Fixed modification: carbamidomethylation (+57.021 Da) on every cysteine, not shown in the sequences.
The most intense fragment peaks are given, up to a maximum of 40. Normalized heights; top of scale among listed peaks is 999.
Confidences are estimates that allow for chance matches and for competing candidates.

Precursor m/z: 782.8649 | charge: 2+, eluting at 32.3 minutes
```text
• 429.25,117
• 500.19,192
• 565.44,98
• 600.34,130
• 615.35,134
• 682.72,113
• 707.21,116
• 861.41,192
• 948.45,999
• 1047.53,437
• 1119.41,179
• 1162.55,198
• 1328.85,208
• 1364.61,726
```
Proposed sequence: SLDSDVSDMSVNAPK
Reliability: firm, 99%
Modifications: none; Calculated monoisotopic mass: 1563.7087 Da; Backbone bonds with an ion: 7 of 14; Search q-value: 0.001; Neutral mass: 1563.715 Da; Order not fixed by the main ion series: S1-L2, D3-S4, D8-M9, S10-V11, N12-K15
Fragment matches:
429.25 → y4
500.19 → b5-H2O
615.35 → y6
861.41 → y8
948.45 → y9
1047.53 → y10
1162.55 → y11
1364.61 → y13

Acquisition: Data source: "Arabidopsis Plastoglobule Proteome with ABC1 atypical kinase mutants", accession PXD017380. Species of origin: Arabidopsis thaliana. Sample details: strain: Col-0; time: 2.5 weeks growth; medium: soil, 16 hour photoperiod. The digesting enzyme was trypsin. Which instrument? Q Exactive.